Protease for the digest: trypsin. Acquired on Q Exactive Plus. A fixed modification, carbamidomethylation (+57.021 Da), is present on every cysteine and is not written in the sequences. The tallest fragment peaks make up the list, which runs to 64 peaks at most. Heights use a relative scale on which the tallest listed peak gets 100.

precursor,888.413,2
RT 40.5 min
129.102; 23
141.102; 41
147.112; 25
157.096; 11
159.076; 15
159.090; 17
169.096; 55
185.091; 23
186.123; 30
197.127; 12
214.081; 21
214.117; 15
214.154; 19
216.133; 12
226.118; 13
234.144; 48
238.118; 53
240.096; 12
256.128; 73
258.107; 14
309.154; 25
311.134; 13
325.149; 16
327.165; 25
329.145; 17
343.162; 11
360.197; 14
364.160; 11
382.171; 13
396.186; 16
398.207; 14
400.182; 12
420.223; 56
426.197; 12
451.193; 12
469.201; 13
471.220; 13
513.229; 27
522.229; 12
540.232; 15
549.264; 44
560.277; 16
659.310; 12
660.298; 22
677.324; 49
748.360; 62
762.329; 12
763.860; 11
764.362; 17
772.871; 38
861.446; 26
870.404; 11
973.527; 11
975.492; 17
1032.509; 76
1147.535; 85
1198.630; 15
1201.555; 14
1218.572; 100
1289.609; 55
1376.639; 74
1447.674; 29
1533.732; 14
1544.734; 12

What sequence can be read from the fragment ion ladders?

A neutral mass of 1774.811 Da follows from the precursor at m/z 888.413 with charge 2+.

y-ion series, C-terminus onward, starting at 19.018 (water plus a proton):
y1 147.112: +128.094 = K
y2 234.144: +87.032 = S
y3 420.223: +186.079 = W
y4 549.264: +129.041 = E
y5 677.324: +128.060 = Q
y6 748.360: +71.036 = A
y7 861.446: +113.086 = L/I
y8 975.492: +114.046 = N
y9 1032.509: +57.017 = G
y10 1147.535: +115.026 = D
y11 1218.572: +71.037 = A
y12 1289.609: +71.037 = A
y13 1376.639: +87.030 = S
y14 1447.674: +71.035 = A
y15 1544.734: +97.060 = P
Taking the last y ion from MH+ leaves 231.08 = a mass that would fit A + C(+57.02)

From a start of one proton (1.007), the b ions read from the N-terminal end:
b(n) 329.145: +328.138 = a gap, not read here
b(n) 400.182: +71.037 = A

Sequence with mass gaps: (231.08 Da)PASAADGNLAQEWSK. Leu and Ile weigh the same, so both are written L.

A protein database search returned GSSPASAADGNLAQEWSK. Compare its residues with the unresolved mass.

231.08 = GSS (calculated 231.086)
Peptide mass: 1774.812 Da (calculated).

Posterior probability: 0.99
Fragment matches:
y1-H2O+ 129.102
internal PA-CO 141.102
y1+ 147.112
internal SP-CO 157.096
internal AS 159.076
imm W 159.090
internal PA 169.096
internal SP 185.091
b3-H2O+ 214.081
y2-H2O+ 216.133
y2+ 234.144
internal SPA-H2O 238.118
internal QE-H2O 240.096
internal SPA 256.128
internal QE 258.107
b4-H2O+ 311.134
internal PASA 327.165
b4+ 329.145
internal SSPA 343.162
b5-H2O+ 382.171
b5+ 400.182
y3+ 420.223
b6-H2O+ 469.201
internal PASAAD 513.229
y4+ 549.264
y5-H2O+ 659.310
y5-NH3+ 660.298
y5+ 677.324
y6+ 748.360
y15-H2O++ 763.860
y15-NH3++ 764.362
y15++ 772.871
y7+ 861.446
y8+ 975.492
y9+ 1032.509
y10+ 1147.535
y11-NH3+ 1201.555
y11+ 1218.572
y12+ 1289.609
y13+ 1376.639
y14+ 1447.674
y15+ 1544.734